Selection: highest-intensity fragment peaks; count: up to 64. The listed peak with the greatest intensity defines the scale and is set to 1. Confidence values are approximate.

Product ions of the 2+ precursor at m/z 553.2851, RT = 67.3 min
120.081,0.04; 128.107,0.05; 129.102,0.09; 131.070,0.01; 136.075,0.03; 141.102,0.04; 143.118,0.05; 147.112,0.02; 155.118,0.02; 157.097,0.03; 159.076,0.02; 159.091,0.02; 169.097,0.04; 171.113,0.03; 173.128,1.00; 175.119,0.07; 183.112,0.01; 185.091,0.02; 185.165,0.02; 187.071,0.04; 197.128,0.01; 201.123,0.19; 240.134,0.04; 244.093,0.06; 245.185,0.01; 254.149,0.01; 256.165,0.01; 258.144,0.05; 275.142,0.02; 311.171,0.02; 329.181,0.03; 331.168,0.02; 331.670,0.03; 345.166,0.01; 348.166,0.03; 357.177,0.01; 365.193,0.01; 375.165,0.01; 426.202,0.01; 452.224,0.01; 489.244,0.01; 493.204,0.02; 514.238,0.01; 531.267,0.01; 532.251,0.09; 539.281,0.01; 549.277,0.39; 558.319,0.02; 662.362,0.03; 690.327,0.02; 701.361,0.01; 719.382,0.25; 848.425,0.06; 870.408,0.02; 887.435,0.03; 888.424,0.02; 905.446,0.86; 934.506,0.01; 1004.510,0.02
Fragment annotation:
- 175.12: y1
- 365.19: y2
- 452.22: y3
- 549.28: y4
- 662.36: y5
- 719.38: y6
- 848.43: y7
- 905.45: y8
- 1004.51: y9
- 201.12: b2
- 258.14: b3
- 348.17: y2-NH3
- 531.27: y4-H2O
- 532.25: y4-NH3
- 887.44: y8-H2O
- 888.42: y8-NH3
- 183.11: b2-H2O
- 240.13: b3-H2O
- 426.20: b5-H2O
- 539.28: b6-H2O
- 173.13: a2
- 129.10: int(VG-CO)
- 143.12: int(GL-CO)
- 157.10: int(VG)
- 159.08: int(GE-CO)
- 171.11: int(GL)
- 185.09: int(PS)
- 187.07: int(GE)
- 244.09: int(GEG)
- 357.18: int(GEGL)
- 375.17: int(PSW(kyn))
- 159.09: immonium W
Sequence: TVGEGLPSW(kyn)R
Probability: 90%
Share of listed intensity explained: 87%
Cleavages seen: 9 of 9
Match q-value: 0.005
Observed mass: 1104.556 Da

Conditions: The sample was taken from Marchantia polymorpha. Protease: trypsin. Data were collected with HCD fragmentation on Orbitrap Exploris 480.